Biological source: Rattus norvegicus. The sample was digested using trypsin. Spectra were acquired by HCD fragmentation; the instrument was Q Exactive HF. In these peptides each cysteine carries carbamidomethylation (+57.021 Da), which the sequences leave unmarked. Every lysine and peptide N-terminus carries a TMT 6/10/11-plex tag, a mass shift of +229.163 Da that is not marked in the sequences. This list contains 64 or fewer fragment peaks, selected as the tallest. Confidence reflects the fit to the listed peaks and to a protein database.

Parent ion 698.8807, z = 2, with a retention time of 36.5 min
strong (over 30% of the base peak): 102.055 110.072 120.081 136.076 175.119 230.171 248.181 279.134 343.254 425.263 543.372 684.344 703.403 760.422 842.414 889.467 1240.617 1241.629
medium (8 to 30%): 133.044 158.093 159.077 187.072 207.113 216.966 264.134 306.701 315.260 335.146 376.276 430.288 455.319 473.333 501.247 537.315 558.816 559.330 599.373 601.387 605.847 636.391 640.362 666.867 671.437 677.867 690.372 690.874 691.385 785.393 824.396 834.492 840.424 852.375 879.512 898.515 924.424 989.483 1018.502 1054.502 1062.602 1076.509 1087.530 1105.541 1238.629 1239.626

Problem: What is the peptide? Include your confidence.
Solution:
1. ITNLYVECR - near certain

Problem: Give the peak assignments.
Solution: 102.055 -> imm. E, 133.044 -> imm. C(cam), 136.076 -> imm. Y, 158.093 -> y1-NH3, 175.119 -> y1, 230.171 -> whole tag, 315.260 -> a1, 335.146 -> y2, 343.254 -> b1, 834.492 -> b5, 1054.502 -> y8, 1062.602 -> b7
Probably co-isolated: LSLCGEESFGTGSDHIR, 3+, precursor 698.68. Ions: 425.263 -> y3, 430.288 -> b2, 543.372 -> b3, 684.344 -> y6, 703.403 -> b4, 760.422 -> b5, 785.393 -> y7, 842.414 -> y8, 889.467 -> b6, 989.483 -> y9, 1018.502 -> b7, 1076.509 -> y10, 1105.541 -> b8